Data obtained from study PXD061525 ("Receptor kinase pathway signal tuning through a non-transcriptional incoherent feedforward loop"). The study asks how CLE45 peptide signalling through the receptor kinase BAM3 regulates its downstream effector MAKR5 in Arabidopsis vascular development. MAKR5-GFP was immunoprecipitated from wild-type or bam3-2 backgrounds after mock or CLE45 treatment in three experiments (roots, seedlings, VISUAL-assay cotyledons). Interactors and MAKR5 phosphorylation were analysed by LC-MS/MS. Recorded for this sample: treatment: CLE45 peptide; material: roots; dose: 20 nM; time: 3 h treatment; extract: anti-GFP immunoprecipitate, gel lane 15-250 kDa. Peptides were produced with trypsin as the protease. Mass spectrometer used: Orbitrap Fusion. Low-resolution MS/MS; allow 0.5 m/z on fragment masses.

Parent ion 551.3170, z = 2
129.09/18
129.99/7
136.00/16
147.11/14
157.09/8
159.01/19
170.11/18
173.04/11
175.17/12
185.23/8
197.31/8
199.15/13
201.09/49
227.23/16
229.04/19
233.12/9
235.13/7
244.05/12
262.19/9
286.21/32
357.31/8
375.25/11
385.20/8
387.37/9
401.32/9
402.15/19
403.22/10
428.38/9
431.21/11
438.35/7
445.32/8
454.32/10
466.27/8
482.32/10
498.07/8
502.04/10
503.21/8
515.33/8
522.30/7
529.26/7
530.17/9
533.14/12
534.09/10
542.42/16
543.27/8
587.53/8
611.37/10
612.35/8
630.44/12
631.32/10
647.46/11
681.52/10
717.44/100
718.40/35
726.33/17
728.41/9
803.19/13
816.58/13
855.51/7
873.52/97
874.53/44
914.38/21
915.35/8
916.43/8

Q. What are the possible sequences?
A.
* DLGVSTQILR, probability 99%

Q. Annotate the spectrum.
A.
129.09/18 [?]
129.99/7 [?]
136.00/16 [?]
147.11/14 [?]
157.09/8 [y1-H2O+]
159.01/19 [?]
170.11/18 [?]
173.04/11 [?]
175.17/12 [y1+]
185.23/8 [?]
197.31/8 [?]
199.15/13 [?]
201.09/49 [a2+]
227.23/16 [?]
229.04/19 [b2+]
233.12/9 [?]
235.13/7 [?]
244.05/12 [?]
262.19/9 [?]
286.21/32 [b3+]
357.31/8 [a4+]
375.25/11 [?]
385.20/8 [b4+]
387.37/9 [?]
401.32/9 [y3+]
402.15/19 [?]
403.22/10 [?]
428.38/9 [?]
431.21/11 [?]
438.35/7 [?]
445.32/8 [?]
454.32/10 [b5-H2O+]
466.27/8 [?]
482.32/10 [?]
498.07/8 [?]
502.04/10 [?]
503.21/8 [?]
515.33/8 [?]
522.30/7 [?]
529.26/7 [y4+]
530.17/9 [?]
533.14/12 [?]
534.09/10 [?]
542.42/16 [precursor-H2O++]
543.27/8 [?]
587.53/8 [?]
611.37/10 [?]
612.35/8 [?]
630.44/12 [y5+]
631.32/10 [?]
647.46/11 [?]
681.52/10 [?]
717.44/100 [y6+]
718.40/35 [y6+ isotope]
726.33/17 [?]
728.41/9 [?]
803.19/13 [?]
816.58/13 [y7+]
855.51/7 [y8-H2O+]
873.52/97 [y8+]
874.53/44 [y8+ isotope]
914.38/21 [?]
915.35/8 [?]
916.43/8 [?]

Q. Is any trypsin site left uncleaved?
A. There are none.